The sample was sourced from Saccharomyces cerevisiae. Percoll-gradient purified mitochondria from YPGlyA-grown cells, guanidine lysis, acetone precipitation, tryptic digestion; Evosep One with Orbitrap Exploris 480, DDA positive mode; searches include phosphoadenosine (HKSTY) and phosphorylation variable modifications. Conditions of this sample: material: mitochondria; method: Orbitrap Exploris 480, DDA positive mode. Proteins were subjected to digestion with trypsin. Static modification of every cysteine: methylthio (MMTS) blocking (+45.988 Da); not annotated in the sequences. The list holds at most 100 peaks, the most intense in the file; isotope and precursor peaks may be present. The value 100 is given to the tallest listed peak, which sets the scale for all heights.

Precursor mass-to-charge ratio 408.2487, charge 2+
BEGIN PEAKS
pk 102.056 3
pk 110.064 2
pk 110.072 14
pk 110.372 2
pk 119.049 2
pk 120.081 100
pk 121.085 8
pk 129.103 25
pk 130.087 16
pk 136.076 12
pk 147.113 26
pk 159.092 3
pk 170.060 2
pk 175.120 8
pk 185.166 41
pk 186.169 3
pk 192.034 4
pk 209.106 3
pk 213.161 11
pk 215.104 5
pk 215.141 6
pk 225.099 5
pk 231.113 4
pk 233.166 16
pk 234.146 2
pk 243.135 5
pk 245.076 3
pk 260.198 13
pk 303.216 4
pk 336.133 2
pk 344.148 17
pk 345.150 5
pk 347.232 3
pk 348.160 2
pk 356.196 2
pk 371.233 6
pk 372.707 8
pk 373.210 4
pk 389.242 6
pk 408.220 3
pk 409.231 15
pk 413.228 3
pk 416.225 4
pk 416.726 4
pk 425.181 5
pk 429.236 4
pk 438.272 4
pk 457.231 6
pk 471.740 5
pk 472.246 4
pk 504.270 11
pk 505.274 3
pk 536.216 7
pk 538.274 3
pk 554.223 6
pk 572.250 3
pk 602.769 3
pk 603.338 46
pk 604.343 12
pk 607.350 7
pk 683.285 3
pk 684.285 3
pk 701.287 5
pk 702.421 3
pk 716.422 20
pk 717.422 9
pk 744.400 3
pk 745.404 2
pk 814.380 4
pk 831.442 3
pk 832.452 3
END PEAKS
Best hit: VLVDEIK
ID confidence: secure
Modified residues: none; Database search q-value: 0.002; Measured neutral mass: 814.483 Da
Assignments:
147.113: y_1
260.198: y_2
389.242: y_3
504.270: y_4
603.338: y_5
716.422: y_6
213.161: b_2
129.103: y_1-H2O
130.087: y_1-NH3
371.233: y_3-H2O
185.166: a_2
344.148: internal VDE
457.231: internal LVDE
102.056: Imm-E
186.169: a_2 M+1
345.150: internal VDE M+1
505.274: y_4 M+1
604.343: y_5 M+1
717.422: y_6 M+1